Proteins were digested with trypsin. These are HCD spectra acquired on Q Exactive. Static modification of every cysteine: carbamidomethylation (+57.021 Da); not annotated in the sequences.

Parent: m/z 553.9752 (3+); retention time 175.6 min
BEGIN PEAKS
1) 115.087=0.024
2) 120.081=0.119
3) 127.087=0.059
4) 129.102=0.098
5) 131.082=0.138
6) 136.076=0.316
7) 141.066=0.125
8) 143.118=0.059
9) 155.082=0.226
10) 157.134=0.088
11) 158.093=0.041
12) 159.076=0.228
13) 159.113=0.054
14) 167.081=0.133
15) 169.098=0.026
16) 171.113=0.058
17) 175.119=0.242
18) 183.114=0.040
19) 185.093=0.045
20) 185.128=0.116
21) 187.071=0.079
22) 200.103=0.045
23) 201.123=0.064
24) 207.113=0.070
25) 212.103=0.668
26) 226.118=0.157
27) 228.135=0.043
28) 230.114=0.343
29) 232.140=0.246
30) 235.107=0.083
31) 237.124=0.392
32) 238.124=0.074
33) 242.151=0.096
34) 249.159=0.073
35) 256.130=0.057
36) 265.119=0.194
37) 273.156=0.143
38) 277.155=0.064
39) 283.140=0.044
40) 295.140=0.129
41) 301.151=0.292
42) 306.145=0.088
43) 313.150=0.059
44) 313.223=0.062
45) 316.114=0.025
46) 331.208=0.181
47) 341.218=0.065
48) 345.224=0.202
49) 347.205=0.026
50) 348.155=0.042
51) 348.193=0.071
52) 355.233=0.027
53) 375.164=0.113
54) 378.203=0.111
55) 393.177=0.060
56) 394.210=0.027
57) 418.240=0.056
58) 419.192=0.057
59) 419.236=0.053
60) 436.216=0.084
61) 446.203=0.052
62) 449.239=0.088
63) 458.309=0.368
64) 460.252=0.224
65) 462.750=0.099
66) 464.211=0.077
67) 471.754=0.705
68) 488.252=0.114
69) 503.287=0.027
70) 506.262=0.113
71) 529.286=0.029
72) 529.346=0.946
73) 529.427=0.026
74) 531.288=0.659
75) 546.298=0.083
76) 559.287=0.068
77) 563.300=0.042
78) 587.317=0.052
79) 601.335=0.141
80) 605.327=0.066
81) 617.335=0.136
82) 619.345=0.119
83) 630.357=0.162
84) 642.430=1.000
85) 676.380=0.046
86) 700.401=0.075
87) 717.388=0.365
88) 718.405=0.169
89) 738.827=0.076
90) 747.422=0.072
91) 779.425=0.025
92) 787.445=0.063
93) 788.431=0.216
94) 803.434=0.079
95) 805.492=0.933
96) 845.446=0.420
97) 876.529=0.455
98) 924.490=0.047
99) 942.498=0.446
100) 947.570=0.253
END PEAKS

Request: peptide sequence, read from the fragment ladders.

A precursor at m/z 553.9752 with charge 3+ means a neutral mass of 1658.904 Da.

From a start of water plus a proton (19.018), the y ions read from the C-terminal end:
y1 175.119: +156.101 = R
y ion 331.208: +156.089 = a gap that could be R, or G + V
y ion 460.252: +129.044 = E
y ion 531.288: +71.036 = A
y ion 630.357: +99.069 = V
y ion 717.388: +87.031 = S
y ion 788.431: +71.043 = A
y ion 845.446: +57.015 = G
y ion 942.498: +97.052 = P
From the final y ion to the full peptide (MH+): 717.41 = residues not identified by this step

We read the b series from the N-terminus, starting from a proton (1.007):
b2 265.119: +264.112 = a gap that could be T + Y
b3 378.203: +113.084 = L/I
b4 449.239: +71.036 = A
b6 619.345: +170.106 = a gap that could be A + V, or G + L/I
b7 718.405: +99.060 = V

These singly charged ions give only part of the sequence: [264.112 Da]LA[170.106 Da]VPGASVAE[156.089 Da]R. Each L may be isoleucine.

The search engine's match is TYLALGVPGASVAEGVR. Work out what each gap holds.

264.112 = TY (calculated 264.111)
170.106 = LG (calculated 170.106)
156.089 = GV (calculated 156.090)
Its calculated mass is 1658.899 Da, and the precursor gives 1658.904.

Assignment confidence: 0.95
Fragment assignments: 471.754 (y10^2+) | 531.288 (y5) | 942.498 (y10) | 845.446 (y9) | 237.124 (a2) | 717.388 (y7) | 136.076 (imm(Y)) | 175.119 (y1) | 460.252 (y4) | 788.431 (y8) | 265.119 (b2) | 331.208 (y3) | 718.405 (b7) | 630.357 (y6) | 226.118 (PGA internal) | 601.335 (b6-H2O) | 619.345 (b6) | 378.203 (b3) | 462.750 (y10-H2O^2+) | 242.151 (ALG internal) | 449.239 (b4) | 700.401 (b7-H2O) | 348.193 (YLA internal) | 341.218 (ALGV internal) | 313.150 (PGAS internal) | 924.490 (y10-H2O) | 158.093 (y1-NH3) | 355.233 (LALG internal)